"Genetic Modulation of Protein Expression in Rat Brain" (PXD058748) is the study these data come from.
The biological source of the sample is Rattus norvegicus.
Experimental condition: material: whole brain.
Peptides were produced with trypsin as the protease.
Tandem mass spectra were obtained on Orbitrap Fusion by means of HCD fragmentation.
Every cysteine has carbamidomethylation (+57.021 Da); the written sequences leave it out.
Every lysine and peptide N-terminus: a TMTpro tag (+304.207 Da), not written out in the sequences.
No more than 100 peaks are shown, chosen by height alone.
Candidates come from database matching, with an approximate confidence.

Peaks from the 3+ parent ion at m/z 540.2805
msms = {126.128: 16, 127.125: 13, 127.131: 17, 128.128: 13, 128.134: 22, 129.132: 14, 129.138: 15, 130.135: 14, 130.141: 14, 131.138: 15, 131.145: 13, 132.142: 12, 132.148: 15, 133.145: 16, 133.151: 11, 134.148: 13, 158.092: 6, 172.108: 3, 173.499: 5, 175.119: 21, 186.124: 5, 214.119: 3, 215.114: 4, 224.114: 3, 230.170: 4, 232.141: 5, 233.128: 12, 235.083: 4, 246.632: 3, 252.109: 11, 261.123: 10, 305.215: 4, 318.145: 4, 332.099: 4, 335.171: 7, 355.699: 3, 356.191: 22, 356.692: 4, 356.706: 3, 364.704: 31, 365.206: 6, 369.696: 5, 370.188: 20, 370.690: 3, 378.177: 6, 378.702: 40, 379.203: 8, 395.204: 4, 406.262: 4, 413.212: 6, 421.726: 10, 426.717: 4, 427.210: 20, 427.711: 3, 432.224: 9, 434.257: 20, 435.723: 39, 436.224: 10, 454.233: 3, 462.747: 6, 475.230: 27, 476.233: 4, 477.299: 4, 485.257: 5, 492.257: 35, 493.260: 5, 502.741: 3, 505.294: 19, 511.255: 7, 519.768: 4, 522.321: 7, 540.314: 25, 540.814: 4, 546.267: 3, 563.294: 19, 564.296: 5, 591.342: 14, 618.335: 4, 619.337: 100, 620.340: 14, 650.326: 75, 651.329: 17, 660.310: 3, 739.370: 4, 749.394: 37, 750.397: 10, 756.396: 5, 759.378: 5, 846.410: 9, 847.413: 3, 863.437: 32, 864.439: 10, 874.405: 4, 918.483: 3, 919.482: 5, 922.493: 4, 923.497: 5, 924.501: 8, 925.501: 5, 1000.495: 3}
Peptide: EANHNVSAPYGR (confidence 99%)
PTMs: only the fixed ones | Elemental formula: C63[13C]7H108N20[15N]2O22 | Theoretical neutral mass: 1617.8184 Da | Mass error: +0.8 ppm | Intensity explained: 82% | Backbone bonds with an ion: 11 of 11 | Neutral mass: 1617.820 Da
Labelled peaks:
| m/z | ion |
|---|---|
| 126.13 | tag reporter |
| 127.13 | tag reporter |
| 127.13 | tag reporter |
| 128.13 | tag reporter |
| 128.13 | tag reporter |
| 129.13 | tag reporter |
| 129.14 | tag reporter |
| 130.14 | tag reporter |
| 130.14 | tag reporter |
| 131.14 | tag reporter |
| 131.15 | tag reporter |
| 132.14 | tag reporter |
| 132.15 | tag reporter |
| 133.15 | tag reporter |
| 133.15 | tag reporter |
| 134.15 | tag reporter |
| 158.09 | y1-NH3 |
| 175.12 | y1 |
| 186.12 | NV-CO internal |
| 214.12 | NV internal |
| 215.11 | y2-NH3 |
| 224.11 | NH-CO internal |
| 232.14 | y2 |
| 233.13 | PY-CO internal |
| 246.63 | y4 2+ |
| 252.11 | NH internal |
| 261.12 | PY internal |
| 305.22 | whole tag |
| 318.15 | PYG internal |
| 369.70 | b4-H2O 2+ |
| 370.19 | b4-NH3 2+ |
| 370.69 | b4-NH3 2+ M+1 |
| 378.18 | y3-NH3 |
| 378.70 | b4 2+ |
| 379.20 | b4 2+ M+1 |
| 395.20 | y3 |
| 406.26 | a1 |
| 426.72 | b5-H2O 2+ |
| 427.21 | b5-NH3 2+ |
| 427.71 | b5-NH3 2+ M+1 |
| 432.22 | y8 2+ |
| 434.26 | b1 |
| 435.72 | b5 2+ |
| 436.22 | b5 2+ M+1 |
| 475.23 | y4-NH3 |
| 476.23 | y4-NH3 M+1 |
| 477.30 | a2 |
| 485.26 | b6 2+ |
| 492.26 | y4 |
| 493.26 | y4 M+1 |
| 505.29 | b2 |
| 519.77 | b7-H2O 2+ |
| 546.27 | y5-NH3 |
| 563.29 | y5 |
| 564.30 | y5 M+1 |
| 591.34 | a3 |
| 619.34 | b3 |
| 620.34 | b3 M+1 |
| 650.33 | y6 |
| 651.33 | y6 M+1 |
| 739.37 | b4-NH3 |
| 749.39 | y7 |
| 750.40 | y7 M+1 |
| 756.40 | b4 |
| 846.41 | y8-NH3 |
| 847.41 | y8-NH3 M+1 |
| 863.44 | y8 |
| 864.44 | y8 M+1 |
| 1000.50 | y9 |